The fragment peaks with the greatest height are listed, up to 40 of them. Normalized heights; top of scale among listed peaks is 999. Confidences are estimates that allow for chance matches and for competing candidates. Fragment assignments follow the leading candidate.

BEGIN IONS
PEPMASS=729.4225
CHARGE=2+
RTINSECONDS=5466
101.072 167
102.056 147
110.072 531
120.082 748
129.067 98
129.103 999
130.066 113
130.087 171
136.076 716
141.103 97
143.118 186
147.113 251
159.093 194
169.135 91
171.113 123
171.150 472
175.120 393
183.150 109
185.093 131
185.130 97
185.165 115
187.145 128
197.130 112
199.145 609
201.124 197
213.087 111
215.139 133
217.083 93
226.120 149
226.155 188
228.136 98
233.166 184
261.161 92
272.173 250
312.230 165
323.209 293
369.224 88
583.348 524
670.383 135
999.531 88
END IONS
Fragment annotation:
mz,ion
583.348,y_5
670.383,y_6 +S
999.531,y_9 +TLD
199.145,b_2 +VV
312.230,b_3 +L
171.150,a_2
323.209,int PPK
102.056,Imm-E
120.082,Imm-F
Best candidate: VVLFTLDSPPKLE
How sure: high, 90%
Molecular formula: C69H112N14O20
Theoretical neutral mass: 1456.8177 Da
Mass error: +8.7 ppm
Matched intensity: 33%
Cleavages seen: 5 of 12
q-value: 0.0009
Measured neutral mass: 1456.830 Da
Residues whose order the peaks leave open: T5-D7, P9-E13

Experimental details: The study covers Candidatus Kuenenia stuttgartensis and Candidatus Brocadia sapporoensis. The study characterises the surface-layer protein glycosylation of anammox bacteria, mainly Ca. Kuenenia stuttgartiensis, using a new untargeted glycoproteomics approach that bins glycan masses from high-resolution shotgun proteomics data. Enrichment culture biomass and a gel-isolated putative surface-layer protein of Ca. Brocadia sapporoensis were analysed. Sample details: material: enrichment culture biomass. Protein digestion was performed with trypsin. Instrument: Q Exactive, HCD.